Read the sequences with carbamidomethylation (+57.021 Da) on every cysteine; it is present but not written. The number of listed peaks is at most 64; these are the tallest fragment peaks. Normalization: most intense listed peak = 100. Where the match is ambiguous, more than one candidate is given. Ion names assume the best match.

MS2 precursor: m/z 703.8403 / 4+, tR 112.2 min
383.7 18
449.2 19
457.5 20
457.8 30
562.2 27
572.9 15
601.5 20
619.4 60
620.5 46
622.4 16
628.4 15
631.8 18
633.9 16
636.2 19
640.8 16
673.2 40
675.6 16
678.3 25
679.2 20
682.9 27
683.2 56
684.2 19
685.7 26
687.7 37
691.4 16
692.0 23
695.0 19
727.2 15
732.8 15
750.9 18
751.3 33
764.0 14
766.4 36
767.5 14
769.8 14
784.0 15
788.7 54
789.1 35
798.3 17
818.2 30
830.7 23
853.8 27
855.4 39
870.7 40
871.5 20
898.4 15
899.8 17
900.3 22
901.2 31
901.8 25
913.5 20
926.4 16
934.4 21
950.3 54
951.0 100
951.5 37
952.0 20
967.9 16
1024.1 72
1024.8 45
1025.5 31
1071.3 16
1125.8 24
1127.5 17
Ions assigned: y5 449.2 | y6 562.2 | y7 619.4 | y8 766.4 | y8²⁺ 383.7 | y9 913.5 | b11²⁺ 572.9 | b18²⁺ 901.2 | b19²⁺ 950.3 | b20²⁺ 1024.1 | b20³⁺ 683.2 | b22³⁺ 751.3 | b23³⁺ 788.7 | b26³⁺ 870.7 | b11-NH3 1127.5 | y9²⁺ or b9-H2O²⁺ 457.5 | y8 M+1 767.5
Leading candidate: GIASM(+15.99)HCSANVGEKGDVAVFFGLSGTGK [90%]
Theoretical neutral mass: 2811.3320 Da; Precursor error: +0.0 ppm; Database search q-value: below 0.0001; Protein match: Phosphoenolpyruvate carboxykinase (ATP) (pckA, P22259); Location: 227-254; Measured neutral mass: 2811.332 Da; Stretches of unproven order: G1-V11, G12-A18, S24-T26, G27-K28

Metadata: Sample: Escherichia coli. Experimental condition: material: cells. Protease used: trypsin. Spectrometer: LTQ Orbitrap Elite. Low-resolution MS/MS; allow 0.5 m/z on fragment masses.